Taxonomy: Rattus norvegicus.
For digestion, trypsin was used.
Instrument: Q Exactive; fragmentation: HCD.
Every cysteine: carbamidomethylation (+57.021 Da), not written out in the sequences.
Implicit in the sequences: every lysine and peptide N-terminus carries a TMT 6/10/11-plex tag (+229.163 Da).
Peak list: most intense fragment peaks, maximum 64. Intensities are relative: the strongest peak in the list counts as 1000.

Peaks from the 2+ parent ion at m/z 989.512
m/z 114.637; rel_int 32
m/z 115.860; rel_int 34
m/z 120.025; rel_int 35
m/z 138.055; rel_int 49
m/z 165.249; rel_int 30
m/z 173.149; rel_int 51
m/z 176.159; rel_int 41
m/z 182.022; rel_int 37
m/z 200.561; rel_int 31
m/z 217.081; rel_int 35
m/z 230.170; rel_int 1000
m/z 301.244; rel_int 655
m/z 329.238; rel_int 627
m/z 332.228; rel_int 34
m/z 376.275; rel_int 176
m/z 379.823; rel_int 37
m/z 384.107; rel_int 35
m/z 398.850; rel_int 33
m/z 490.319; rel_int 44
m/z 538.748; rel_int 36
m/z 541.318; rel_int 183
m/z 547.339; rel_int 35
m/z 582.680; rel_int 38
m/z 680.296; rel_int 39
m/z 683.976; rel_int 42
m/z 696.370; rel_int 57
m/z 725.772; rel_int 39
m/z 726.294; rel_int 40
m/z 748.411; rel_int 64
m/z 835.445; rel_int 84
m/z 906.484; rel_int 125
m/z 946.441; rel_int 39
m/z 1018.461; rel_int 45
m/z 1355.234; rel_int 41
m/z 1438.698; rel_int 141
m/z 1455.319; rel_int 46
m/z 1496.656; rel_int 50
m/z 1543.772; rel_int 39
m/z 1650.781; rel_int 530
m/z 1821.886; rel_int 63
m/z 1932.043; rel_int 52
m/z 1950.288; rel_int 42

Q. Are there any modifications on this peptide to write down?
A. No reportable modification.

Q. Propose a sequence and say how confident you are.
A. VPDEEATTASGSGGNK
Estimated probability: 0.99
Alternatives: -

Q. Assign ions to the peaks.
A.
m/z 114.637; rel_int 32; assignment unassigned
m/z 115.860; rel_int 34; assignment unassigned
m/z 120.025; rel_int 35; assignment unassigned
m/z 138.055; rel_int 49; assignment unassigned
m/z 165.249; rel_int 30; assignment unassigned
m/z 173.149; rel_int 51; assignment unassigned
m/z 176.159; rel_int 41; assignment unassigned
m/z 182.022; rel_int 37; assignment unassigned
m/z 200.561; rel_int 31; assignment unassigned
m/z 217.081; rel_int 35; assignment unassigned
m/z 230.170; rel_int 1000; assignment intact tag
m/z 301.244; rel_int 655; assignment a1
m/z 329.238; rel_int 627; assignment b1
m/z 332.228; rel_int 34; assignment unassigned
m/z 376.275; rel_int 176; assignment y1
m/z 379.823; rel_int 37; assignment unassigned
m/z 384.107; rel_int 35; assignment unassigned
m/z 398.850; rel_int 33; assignment unassigned
m/z 490.319; rel_int 44; assignment y2
m/z 538.748; rel_int 36; assignment unassigned
m/z 541.318; rel_int 183; assignment b3
m/z 547.339; rel_int 35; assignment y3
m/z 582.680; rel_int 38; assignment unassigned
m/z 680.296; rel_int 39; assignment unassigned
m/z 683.976; rel_int 42; assignment unassigned
m/z 696.370; rel_int 57; assignment unassigned
m/z 725.772; rel_int 39; assignment unassigned
m/z 726.294; rel_int 40; assignment unassigned
m/z 748.411; rel_int 64; assignment y6
m/z 835.445; rel_int 84; assignment y7
m/z 906.484; rel_int 125; assignment y8
m/z 946.441; rel_int 39; assignment unassigned
m/z 1018.461; rel_int 45; assignment unassigned
m/z 1355.234; rel_int 41; assignment unassigned
m/z 1438.698; rel_int 141; assignment unassigned
m/z 1455.319; rel_int 46; assignment unassigned
m/z 1496.656; rel_int 50; assignment unassigned
m/z 1543.772; rel_int 39; assignment unassigned
m/z 1650.781; rel_int 530; assignment unassigned
m/z 1821.886; rel_int 63; assignment unassigned
m/z 1932.043; rel_int 52; assignment unassigned
m/z 1950.288; rel_int 42; assignment unassigned

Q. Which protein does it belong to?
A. Leukosialin (Spn, P13838), residues 286 to 301.

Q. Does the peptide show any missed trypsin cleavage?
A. None.

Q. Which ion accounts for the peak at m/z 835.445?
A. m/z 835.445 is identified as y7, representing the last 7 residues (SGSGGNK), charge 1+.

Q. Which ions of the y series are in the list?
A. y1, y2, y3, y6, y7 and y8.